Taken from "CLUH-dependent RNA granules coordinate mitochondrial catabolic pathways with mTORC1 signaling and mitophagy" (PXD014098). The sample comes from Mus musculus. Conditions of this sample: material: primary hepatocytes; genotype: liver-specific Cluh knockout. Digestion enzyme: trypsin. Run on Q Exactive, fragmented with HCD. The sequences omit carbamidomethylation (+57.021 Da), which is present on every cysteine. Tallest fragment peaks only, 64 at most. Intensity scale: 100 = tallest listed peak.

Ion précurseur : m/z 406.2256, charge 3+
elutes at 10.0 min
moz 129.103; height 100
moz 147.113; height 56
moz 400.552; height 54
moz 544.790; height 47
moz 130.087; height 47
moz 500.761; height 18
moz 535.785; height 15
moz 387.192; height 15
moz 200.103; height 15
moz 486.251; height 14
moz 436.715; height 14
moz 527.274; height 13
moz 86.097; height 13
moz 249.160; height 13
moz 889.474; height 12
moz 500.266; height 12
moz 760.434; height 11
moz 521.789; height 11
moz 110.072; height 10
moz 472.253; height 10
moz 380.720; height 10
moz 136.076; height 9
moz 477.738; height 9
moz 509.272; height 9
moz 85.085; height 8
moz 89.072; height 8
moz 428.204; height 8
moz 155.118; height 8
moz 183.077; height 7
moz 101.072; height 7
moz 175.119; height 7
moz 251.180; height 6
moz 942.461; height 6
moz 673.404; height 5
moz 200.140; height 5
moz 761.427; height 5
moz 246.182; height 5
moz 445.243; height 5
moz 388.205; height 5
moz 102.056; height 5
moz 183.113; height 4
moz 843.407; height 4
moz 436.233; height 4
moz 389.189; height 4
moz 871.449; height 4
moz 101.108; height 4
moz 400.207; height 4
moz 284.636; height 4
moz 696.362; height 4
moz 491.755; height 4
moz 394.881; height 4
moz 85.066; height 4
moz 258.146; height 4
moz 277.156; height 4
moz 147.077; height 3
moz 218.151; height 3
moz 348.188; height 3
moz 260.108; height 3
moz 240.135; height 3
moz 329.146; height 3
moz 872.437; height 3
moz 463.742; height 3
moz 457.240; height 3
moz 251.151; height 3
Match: KAQESGDRVVK (high)
Modified residues: none; Formula: C50H89N17O18; Monoisotopic mass: 1215.6571 Da; Mass error: -1.8 ppm; Bond coverage: 9 of 10; Organism: Mus musculus; Precursor neutral mass: 1215.655 Da; Order taken from the database: G6-D7
Labelled peaks:
- Q immonium, 101.07
- a1, 101.11
- E immonium, 102.06
- y1-H2O, 129.10
- y1-NH3, 130.09
- y1, 147.11
- b2-NH3, 183.11
- internal AQ, 200.10
- b2, 200.14
- y2, 246.18
- y4^2, 251.18
- internal AQE, 329.15
- y7^2, 380.72
- parent-NH3^3, 400.55
- b8-NH3^2, 428.20
- y8-H2O^2, 436.23
- b8^2, 436.72
- y8^2, 445.24
- b4, 457.24
- b9-NH3^2, 477.74
- b9^2, 486.25
- y9-H2O^2, 500.27
- y9-NH3^2, 500.76
- y9^2, 509.27
- b10-NH3^2, 527.27
- b10^2, 535.79
- y10^2, 544.79
- y6, 673.40
- y7, 760.43
- y8, 889.47